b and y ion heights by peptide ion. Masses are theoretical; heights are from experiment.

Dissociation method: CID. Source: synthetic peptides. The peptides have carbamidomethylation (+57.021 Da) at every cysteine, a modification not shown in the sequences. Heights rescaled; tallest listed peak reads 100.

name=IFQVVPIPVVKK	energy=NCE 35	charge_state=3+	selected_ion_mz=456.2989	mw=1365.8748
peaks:
	627.403 | 100 = y(11)++
	570.397 | 88 = y(5)
	390.771 | 61 = y(7)++
	261.160 | 60 = b(2)
	489.839 | 40 = y(9)++
	780.534 | 37 = y(7)
	587.355 | 30 = b(5)
	684.408 | 27 = b(6)
	389.218 | 24 = b(3)
	488.287 | 19 = b(4)
	797.492 | 12 = b(7)
	440.305 | 11 = y(8)++
	879.603 | 5 = y(8)
	374.276 | 4 = y(3)
	473.345 | 3 = y(4)
	683.481 | 2 = y(6)
	147.113 | 1 = y(1)
	275.208 | 1 = y(2)
	610.892 | 1 = b(11)++
	978.671 | 1 = y(9)
	1092.682 | 1 = b(10)
	187.642 | 1 = y(3)++
	993.613 | 1 = b(9)
	138.108 | 1 = y(2)++
	237.176 | 1 = y(4)++
	894.545 | 1 = b(8)

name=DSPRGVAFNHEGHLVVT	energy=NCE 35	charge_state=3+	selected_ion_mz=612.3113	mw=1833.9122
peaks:
	808.900 | 100 = b(15)++
	759.366 | 37 = b(14)++
	858.434 | 27 = b(16)++
	702.824 | 25 = b(13)++
	219.134 | 5 = y(2)
	605.784 | 4 = b(11)++
	541.262 | 3 = b(10)++
	568.345 | 3 = y(5)
	503.259 | 2 = y(9)++
	1005.511 | 2 = y(9)
	860.450 | 1 = y(16)++
	754.409 | 1 = y(7)
	634.294 | 1 = b(12)++
	891.468 | 1 = y(8)
	830.416 | 1 = b(8)
	944.458 | 1 = b(9)
	446.238 | 1 = y(8)++
	318.202 | 1 = y(3)
	625.367 | 1 = y(6)
	683.347 | 1 = b(7)
	300.119 | 1 = b(3)
	431.286 | 1 = y(4)
	816.934 | 1 = y(15)++
	768.408 | 1 = y(14)++
	472.733 | 1 = b(9)++
	661.846 | 1 = y(12)++
	415.711 | 1 = b(8)++
	1210.560 | 1 = b(11)
	342.177 | 1 = b(7)++
	203.066 | 1 = b(2)
	456.220 | 1 = b(4)
	313.187 | 1 = y(6)++
	377.708 | 1 = y(7)++
	1267.581 | 1 = b(12)
	690.357 | 1 = y(13)++
	306.659 | 1 = b(6)++
	257.124 | 1 = b(5)++
	513.242 | 1 = b(5)
	1081.517 | 1 = b(10)
	612.310 | 1 = b(6)
	612.312 | 1 = y(11)++
	1152.580 | 1 = y(10)

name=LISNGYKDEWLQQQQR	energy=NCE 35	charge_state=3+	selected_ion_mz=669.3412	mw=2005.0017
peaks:
	890.424 | 100 = y(14)++
	891.457 | 29 = b(8)
	687.353 | 23 = y(5)
	559.295 | 16 = y(4)
	660.335 | 16 = b(11)++
	724.364 | 10 = b(12)++
	603.793 | 10 = b(10)++
	431.236 | 9 = y(3)
	788.394 | 8 = b(13)++
	852.423 | 7 = b(14)++
	916.452 | 7 = b(15)++
	846.908 | 6 = y(13)++
	227.175 | 6 = b(2)
	800.437 | 5 = y(6)
	789.887 | 5 = y(12)++
	303.178 | 4 = y(2)
	344.180 | 4 = y(5)++
	1206.579 | 4 = b(10)
	493.762 | 3 = y(7)++
	648.335 | 3 = b(6)
	400.722 | 3 = y(6)++
	761.376 | 3 = y(11)++
	1319.663 | 2 = b(11)
	485.272 | 2 = b(5)
	1020.500 | 2 = b(9)
	314.207 | 1 = b(3)
	428.250 | 1 = b(4)
	679.844 | 1 = y(10)++
	615.797 | 1 = y(9)++
	1447.722 | 1 = b(12)
	946.966 | 1 = y(15)++
	776.430 | 1 = b(7)
	280.151 | 1 = y(4)++
	510.753 | 1 = b(9)++
	558.283 | 1 = y(8)++
	986.517 | 1 = y(7)
	446.232 | 1 = b(8)++
	388.719 | 1 = b(7)++
	1230.586 | 1 = y(9)
	1115.559 | 1 = y(8)
	1703.839 | 1 = b(14)
	216.122 | 1 = y(3)++